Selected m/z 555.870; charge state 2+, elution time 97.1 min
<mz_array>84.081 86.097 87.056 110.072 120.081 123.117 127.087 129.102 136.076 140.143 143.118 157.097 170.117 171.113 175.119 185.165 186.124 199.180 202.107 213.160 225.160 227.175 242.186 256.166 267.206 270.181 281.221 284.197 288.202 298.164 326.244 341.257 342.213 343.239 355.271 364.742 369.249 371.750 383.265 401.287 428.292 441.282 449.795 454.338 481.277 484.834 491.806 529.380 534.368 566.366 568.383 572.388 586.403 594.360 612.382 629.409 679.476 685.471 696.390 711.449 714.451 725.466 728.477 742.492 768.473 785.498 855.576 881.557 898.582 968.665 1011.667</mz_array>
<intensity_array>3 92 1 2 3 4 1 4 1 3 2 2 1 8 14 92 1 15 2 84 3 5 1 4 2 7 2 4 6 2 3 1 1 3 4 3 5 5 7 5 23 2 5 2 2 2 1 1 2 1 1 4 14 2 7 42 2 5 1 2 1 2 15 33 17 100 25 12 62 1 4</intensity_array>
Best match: VLIGVGK(carb)LLR - 90%
Chemical formula: C51H95N15O12
Calculated mass: 1109.7285 Da
Matched intensity: 78%
Bonds covered: 9 of 9
Protein match: Splicing factor 3B subunit 3 (SF3B3, Q15393)
Position in protein: 959-968
Neutral mass: 1109.725 Da
Order taken from the database: none
Identified fragments: {"y7": 785.498, "a2": 185.165, "Imm-L/I": 86.097, "b2": 213.160, "y8": 898.582, "y5": 629.409, "y7-NH3": 768.473, "y6": 728.477, "internal LI-CO": 199.180, "y1": 175.119, "y8-NH3": 881.557, "internal IG": 171.113, "y5-NH3": 612.382, "internal IGV": 270.181, "b4": 383.265, "y2": 288.202, "y3": 401.287, "y8++": 449.795, "internal LI": 227.175, "y9": 1011.667, "a4": 355.271, "internal GV-CO": 129.102, "internal LIG": 284.197, "y4": 572.388, "y6++": 364.742, "b3": 326.244, "y6-NH3": 711.449, "internal IG-CO": 143.118, "internal GV": 157.097, "y8-NH3++": 441.282, "internal GK(carb)L": 342.213}

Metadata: Derived from Homo sapiens. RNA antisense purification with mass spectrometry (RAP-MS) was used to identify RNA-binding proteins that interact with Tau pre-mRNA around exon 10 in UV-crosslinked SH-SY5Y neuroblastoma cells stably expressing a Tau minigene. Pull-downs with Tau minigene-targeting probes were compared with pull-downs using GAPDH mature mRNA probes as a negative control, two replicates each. Sample details: strain: SH-SY5Y; material: cells; genotype: stably expressing Tau minigene; treatment: Tau minigene pre-mRNA probe pull-down; extract: RNA antisense purification after UV crosslinking. The peptides result from digestion with trypsin. Instrument: Q Exactive HF; fragmentation: HCD.